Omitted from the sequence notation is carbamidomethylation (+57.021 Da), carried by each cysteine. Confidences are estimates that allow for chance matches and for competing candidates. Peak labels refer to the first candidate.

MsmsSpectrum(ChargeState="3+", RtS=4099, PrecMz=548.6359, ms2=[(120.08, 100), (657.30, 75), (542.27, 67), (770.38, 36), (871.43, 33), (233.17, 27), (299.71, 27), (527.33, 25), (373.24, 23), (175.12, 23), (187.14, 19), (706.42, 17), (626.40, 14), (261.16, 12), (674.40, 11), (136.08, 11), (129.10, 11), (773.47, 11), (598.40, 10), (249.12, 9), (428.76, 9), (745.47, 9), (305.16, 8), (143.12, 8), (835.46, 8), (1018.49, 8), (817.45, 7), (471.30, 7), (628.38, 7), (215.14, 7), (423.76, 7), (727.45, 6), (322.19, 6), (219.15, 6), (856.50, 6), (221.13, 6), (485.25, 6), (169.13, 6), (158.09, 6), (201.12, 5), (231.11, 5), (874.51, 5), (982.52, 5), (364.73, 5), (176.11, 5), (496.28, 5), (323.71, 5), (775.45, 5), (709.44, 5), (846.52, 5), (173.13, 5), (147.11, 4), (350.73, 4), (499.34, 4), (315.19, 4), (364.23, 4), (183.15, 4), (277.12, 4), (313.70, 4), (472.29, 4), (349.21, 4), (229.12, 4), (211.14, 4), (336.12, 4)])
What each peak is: {"175.12": "y1", "322.19": "y2", "485.25": "y3", "542.27": "y4", "657.30": "y5", "770.38": "y6", "871.43": "y7", "1018.49": "y8", "527.33": "b4", "626.40": "b5", "313.70": "b5 2+", "773.47": "b6", "874.51": "b7", "158.09": "y1-NH3", "305.16": "y2-NH3", "856.50": "b7-H2O", "428.76": "b7-H2O 2+", "499.34": "a4", "598.40": "a5", "745.47": "a6", "846.52": "a7", "187.14": "internal TL-CO", "201.12": "internal EV-CO", "215.14": "internal TL", "221.13": "internal FT-CO", "229.12": "internal EV", "231.11": "internal FT-H2O", "249.12": "internal FT", "336.12": "internal DGY", "120.08": "immonium F", "136.08": "immonium Y"}
Candidate sequences:
- RKLEVFTLDGYFR [firm]
Monoisotopic mass: 1642.8831 Da; Explained intensity: 67%; Species: Myxococcus xanthus; Observed mass: 1642.886 Da

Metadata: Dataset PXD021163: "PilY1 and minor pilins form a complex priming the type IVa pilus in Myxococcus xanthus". Sampled organism(s): Myxococcus xanthus DK 1622. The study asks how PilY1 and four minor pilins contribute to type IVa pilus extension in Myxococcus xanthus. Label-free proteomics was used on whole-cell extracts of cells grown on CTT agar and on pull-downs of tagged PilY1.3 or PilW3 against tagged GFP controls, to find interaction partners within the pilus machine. Sample details: strain: DK1622 derivative. Proteins were subjected to digestion with trypsin. Run on Q Exactive.